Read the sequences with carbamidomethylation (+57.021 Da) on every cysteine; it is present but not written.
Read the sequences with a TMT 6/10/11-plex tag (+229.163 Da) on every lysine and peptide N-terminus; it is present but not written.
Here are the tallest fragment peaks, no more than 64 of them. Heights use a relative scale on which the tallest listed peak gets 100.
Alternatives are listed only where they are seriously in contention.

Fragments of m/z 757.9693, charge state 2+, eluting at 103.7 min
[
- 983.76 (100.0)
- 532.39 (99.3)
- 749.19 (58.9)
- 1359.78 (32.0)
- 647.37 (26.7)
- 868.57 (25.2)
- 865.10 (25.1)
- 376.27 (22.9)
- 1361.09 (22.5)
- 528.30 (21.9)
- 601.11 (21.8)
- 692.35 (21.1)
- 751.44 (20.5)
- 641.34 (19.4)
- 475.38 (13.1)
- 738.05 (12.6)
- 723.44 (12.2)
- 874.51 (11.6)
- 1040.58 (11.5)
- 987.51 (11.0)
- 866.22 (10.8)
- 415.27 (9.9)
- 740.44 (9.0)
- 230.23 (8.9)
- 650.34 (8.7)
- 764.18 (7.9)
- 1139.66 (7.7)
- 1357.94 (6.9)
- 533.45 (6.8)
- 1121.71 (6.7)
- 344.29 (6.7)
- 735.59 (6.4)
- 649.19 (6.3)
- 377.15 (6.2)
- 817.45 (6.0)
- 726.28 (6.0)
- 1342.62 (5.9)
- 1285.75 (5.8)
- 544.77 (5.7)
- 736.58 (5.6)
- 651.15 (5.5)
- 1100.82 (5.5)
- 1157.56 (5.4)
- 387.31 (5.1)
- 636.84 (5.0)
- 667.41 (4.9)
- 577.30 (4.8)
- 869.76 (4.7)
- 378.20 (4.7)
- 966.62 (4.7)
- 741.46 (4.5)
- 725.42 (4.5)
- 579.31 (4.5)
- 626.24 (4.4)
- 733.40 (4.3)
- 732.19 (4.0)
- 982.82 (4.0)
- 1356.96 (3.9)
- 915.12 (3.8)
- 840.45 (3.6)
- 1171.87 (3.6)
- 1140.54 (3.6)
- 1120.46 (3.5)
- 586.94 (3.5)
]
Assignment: NALLNIDGVK (high, 99%)
Modifications: only the fixed ones | Elemental formula: C62[13C]8H121N15[15N]2O19 | Theoretical neutral mass: 1513.9234 Da | Share of listed intensity explained: 58% | Bonds covered: 8 of 9 | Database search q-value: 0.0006 | Protein: 60S ribosomal protein L35a-1 (PAPYR_3119, A0ABQ8UT20) | Residues: 24-33 | Taxon: Paratrimastix pyriformis | Neutral mass: 1513.924 Da | Cleavage: one end was not made by the enzyme
Identified fragments: [(376.27, "y(1)"), (475.38, "y(2)"), (532.39, "y(3)"), (647.37, "y(4)"), (874.51, "y(6)"), (987.51, "y(7)"), (1100.82, "y(8)"), (344.29, "b(1)"), (415.27, "b(2)"), (528.30, "b(3)"), (641.34, "b(4)"), (868.57, "b(6)"), (983.76, "b(7)"), (1040.58, "b(8)"), (1139.66, "b(9)"), (966.62, "b(7)-NH3"), (1121.71, "b(9)-H2O"), (387.31, "a(2)"), (749.19, "parent-H2O++"), (377.15, "y(1) M+1"), (533.45, "y(3) M+1"), (869.76, "b(6) M+1"), (1140.54, "b(9) M+1")]

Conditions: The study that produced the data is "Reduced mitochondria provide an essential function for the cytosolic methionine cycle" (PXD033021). The sample analysed here came from Paratrimastix pyriformis. Recorded for this sample: material: cells; tmt channels: differential centrifugation subcellular fractions (LOPIT). The proteins had been digested by trypsin. Note that the data were acquired on Orbitrap Fusion with CID fragmentation. Fragment masses are of low resolution, good to about 0.5 m/z.